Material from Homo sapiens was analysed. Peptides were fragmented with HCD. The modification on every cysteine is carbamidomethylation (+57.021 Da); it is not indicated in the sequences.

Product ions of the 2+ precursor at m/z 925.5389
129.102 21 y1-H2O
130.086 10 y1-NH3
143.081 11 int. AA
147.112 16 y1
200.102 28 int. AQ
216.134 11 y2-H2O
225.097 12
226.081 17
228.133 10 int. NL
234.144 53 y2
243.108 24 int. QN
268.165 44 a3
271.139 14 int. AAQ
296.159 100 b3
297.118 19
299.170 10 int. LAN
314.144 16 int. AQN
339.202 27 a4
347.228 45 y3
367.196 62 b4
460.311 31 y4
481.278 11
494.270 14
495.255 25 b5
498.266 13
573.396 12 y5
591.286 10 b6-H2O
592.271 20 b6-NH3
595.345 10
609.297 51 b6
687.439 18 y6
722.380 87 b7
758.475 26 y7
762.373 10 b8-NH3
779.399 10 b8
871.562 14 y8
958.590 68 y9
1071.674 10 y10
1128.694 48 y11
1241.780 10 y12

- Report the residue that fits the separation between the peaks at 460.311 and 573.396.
  The residue matching the gap of 113.085 is leucine or isoleucine (L/I), residue mass 113.084.

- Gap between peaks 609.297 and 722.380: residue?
  The observed gap, 113.083, agrees with the residue mass of leucine or isoleucine (L/I), 113.084.

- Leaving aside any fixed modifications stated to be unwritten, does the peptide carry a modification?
  Yes. Modification list: cyclisation to pyroglutamate on the N-terminus.

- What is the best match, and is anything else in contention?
  [Gln->pyro-Glu]-QLAAQNLGISLANLLLSK
Confidence: confident

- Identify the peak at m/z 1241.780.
  The identity of the m/z 1241.780 peak is y12: the last 12 residues (LGISLANLLLSK), charge 1+.

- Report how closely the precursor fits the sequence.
  With a calculated m/z of 925.5409, the error comes to -2.2 ppm.

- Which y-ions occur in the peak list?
  y1, y2, y3, y4, y5, y6, y7, y8, y9, y10, y11 and y12.